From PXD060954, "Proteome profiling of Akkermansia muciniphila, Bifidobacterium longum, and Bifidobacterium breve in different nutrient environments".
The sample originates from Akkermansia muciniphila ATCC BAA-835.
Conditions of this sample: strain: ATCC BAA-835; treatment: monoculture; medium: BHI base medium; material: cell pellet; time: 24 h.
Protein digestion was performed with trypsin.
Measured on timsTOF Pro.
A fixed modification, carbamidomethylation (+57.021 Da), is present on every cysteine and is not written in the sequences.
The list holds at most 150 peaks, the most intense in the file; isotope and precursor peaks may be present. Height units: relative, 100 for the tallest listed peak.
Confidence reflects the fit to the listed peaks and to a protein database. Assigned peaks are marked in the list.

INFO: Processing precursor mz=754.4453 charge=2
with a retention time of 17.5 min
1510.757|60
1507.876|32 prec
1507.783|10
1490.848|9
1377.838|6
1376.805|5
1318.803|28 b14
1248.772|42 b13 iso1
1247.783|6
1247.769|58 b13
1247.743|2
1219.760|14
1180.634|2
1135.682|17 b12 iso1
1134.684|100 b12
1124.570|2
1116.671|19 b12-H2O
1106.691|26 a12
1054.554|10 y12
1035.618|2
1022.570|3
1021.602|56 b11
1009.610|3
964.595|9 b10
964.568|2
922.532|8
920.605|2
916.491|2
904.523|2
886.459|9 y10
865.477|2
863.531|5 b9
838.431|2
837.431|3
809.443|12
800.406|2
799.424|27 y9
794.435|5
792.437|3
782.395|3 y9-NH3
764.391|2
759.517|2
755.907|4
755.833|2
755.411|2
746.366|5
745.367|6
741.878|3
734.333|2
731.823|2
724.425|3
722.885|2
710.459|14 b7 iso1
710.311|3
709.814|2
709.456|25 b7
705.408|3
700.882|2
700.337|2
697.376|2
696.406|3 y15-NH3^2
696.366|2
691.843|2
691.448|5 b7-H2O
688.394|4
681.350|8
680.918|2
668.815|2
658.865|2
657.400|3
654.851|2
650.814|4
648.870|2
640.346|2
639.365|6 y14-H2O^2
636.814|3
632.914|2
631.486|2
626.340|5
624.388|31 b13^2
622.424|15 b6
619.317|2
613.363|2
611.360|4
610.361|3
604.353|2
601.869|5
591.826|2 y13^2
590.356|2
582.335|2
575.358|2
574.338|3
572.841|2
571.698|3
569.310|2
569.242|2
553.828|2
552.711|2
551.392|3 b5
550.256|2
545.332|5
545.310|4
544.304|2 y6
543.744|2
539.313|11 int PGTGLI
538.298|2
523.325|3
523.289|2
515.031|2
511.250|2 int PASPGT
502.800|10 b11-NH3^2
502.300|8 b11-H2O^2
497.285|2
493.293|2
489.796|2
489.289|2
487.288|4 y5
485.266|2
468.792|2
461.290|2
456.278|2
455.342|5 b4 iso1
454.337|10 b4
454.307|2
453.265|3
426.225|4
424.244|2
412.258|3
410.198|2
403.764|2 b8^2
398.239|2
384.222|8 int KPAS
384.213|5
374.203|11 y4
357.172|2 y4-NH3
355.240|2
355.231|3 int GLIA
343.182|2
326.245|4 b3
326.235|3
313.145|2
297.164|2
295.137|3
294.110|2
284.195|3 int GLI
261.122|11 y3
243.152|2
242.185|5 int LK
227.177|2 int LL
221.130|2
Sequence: VLLKPASPGTGLIAGN
Posterior probability: 0.99
Modified residues: none; Chemical formula: C68H118N18O20; Mass error: -0.6 ppm; Precursor neutral mass: 1506.876 Da; Peptide ends: one end was not made by the enzyme; Order not shown by the fragments: V1-L3, G15-N16